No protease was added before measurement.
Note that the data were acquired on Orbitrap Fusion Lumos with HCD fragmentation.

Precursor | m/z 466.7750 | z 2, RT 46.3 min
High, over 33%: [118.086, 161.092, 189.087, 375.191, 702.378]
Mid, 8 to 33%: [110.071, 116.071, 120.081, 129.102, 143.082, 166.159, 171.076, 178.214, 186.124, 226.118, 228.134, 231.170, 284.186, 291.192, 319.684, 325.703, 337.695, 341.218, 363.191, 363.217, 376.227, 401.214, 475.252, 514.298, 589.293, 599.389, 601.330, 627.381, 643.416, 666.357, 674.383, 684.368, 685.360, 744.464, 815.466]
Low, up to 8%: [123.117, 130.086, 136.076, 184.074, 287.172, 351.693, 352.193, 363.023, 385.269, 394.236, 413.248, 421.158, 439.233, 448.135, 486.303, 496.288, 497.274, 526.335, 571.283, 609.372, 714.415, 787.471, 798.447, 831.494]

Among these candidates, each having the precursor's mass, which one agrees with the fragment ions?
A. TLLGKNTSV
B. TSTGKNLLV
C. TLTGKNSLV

(B)

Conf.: 99%
Annotation:
y1: 118.086
a2: 161.092
b2-H2O: 171.076
int. GK: 186.124
b2: 189.087
int. NL: 228.134
y2: 231.170
int. TGK: 287.172
int. NLL: 341.218
b7++: 351.693
int. TGKN: 401.214
int. GKNL: 413.248
b5: 475.252
b6-H2O: 571.283
b6: 589.293
y6: 643.416
a7: 674.383
b7-H2O: 684.368
b7: 702.378
y7: 744.464
a8: 787.471
b8: 815.466
y8: 831.494